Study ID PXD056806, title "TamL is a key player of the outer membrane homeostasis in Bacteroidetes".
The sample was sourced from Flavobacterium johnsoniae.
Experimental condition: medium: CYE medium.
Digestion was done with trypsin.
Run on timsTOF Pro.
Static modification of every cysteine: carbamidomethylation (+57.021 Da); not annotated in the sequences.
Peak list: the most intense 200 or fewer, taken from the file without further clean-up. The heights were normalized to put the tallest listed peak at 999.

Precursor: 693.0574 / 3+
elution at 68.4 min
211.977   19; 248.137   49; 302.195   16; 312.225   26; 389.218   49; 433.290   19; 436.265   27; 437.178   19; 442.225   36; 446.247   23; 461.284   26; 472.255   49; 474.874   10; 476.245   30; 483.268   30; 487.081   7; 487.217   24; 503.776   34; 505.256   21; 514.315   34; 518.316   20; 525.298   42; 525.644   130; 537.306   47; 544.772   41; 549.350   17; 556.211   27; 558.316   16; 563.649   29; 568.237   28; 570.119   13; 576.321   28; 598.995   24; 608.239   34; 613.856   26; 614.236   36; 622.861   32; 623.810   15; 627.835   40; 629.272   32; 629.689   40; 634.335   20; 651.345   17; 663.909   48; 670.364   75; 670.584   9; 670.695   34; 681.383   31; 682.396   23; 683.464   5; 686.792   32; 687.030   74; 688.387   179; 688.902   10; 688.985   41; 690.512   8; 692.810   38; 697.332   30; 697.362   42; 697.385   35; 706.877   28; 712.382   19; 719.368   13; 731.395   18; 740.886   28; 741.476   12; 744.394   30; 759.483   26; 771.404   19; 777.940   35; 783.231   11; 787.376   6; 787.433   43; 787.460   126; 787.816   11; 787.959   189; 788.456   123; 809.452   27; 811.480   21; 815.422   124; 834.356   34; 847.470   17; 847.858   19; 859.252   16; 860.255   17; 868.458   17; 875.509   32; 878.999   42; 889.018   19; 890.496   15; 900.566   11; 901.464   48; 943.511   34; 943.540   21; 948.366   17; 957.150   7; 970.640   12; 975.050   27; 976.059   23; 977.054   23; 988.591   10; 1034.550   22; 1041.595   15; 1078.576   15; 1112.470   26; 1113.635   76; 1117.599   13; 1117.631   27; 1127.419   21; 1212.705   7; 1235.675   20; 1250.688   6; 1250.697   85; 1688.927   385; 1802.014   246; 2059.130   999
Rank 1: QFIDPLLHGIKPIENNTK
Estimated probability: 0.99
Modified residues: none; Molecular formula: C95H153N25O27; Calculated mass: 2076.1368 Da; Error: +6.5 ppm; Matched intensity: 34%; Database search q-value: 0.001; Source protein: PrgI family protein (SAMN05444388_11241, A0A1M5TU18); Organism: Flavobacterium johnsoniae; Neutral mass: 2076.150 Da; Peptide ends: one end was not made by the enzyme; Order taken from the database: P5-L6, G9-I10, P12-E14, N15-K18
Fragment ions: 476.245 is y4, 815.422 is y7, 943.511 is y8, 472.255 is y8²⁺, 1113.635 is y10, 1250.697 is y11, 682.396 is y12²⁺, 787.460 is y14²⁺, 1688.927 is y15, 563.649 is y15³⁺, 1802.014 is y16, 975.050 is y17²⁺, 389.218 is b3, 487.217 is b4-NH3, 697.362 is b6-NH3, 809.452 is b7-H2O, 1117.599 is b10-NH3, 622.861 is b11-H2O²⁺, 248.137 is a2, 436.265 is HGIK internal, 461.284 is PLLH internal, 787.959 is y14²⁺ 13C, 788.456 is y14²⁺ 13C2